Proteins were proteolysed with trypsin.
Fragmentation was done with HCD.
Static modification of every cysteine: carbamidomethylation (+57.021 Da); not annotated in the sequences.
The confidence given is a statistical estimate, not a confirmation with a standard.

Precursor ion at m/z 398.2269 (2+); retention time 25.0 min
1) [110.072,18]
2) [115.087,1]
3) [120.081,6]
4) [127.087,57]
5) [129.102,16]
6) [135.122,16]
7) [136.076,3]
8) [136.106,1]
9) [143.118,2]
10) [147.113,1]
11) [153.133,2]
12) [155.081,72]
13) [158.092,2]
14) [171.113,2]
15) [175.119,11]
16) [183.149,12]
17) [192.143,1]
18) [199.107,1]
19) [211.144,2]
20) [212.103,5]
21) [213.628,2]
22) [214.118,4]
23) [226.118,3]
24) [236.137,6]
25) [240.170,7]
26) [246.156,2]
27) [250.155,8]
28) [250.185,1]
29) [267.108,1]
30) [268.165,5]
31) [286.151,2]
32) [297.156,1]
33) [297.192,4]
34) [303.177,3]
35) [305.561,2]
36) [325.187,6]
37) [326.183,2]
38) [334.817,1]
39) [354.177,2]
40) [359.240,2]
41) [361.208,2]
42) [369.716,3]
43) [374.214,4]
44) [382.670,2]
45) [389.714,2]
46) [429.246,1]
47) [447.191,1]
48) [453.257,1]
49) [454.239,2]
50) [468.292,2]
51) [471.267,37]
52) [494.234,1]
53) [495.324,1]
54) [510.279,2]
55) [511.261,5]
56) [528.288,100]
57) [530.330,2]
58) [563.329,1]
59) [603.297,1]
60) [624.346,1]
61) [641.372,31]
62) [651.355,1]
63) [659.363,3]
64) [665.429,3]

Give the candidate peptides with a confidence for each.
GPIGPAGAR, 0.99

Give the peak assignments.
127.087  a(2)
143.118  IG-CO internal
155.081  b(2)
158.092  y(1)-NH3
171.113  IG internal
175.119  y(1)
183.149  PI-CO internal
211.144  PI internal
226.118  GPA internal
236.137  y(5)²⁺
240.170  a(3)
246.156  y(2)
250.155  b(3)-H2O
268.165  b(3)
286.151  y(3)-NH3
297.156  PAGA internal
297.192  a(4)
303.177  y(3)
325.187  b(4)
369.716  y(8)²⁺
374.214  y(4)
389.714  prec-NH3²⁺
454.239  y(5)-NH3
471.267  y(5)
511.261  y(6)-NH3
528.288  y(6)
624.346  y(7)-NH3
641.372  y(7)

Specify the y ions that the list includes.
y1, y2, y3, y4, y5, y6, y7 and y8.

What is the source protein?
Collagen alpha-1(I) chain (Col1a1, P11087), residues 1065 to 1073.

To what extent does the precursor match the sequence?
Against the calculated m/z of 398.2272, the error is -0.8 ppm.

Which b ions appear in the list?
b2, b3 and b4.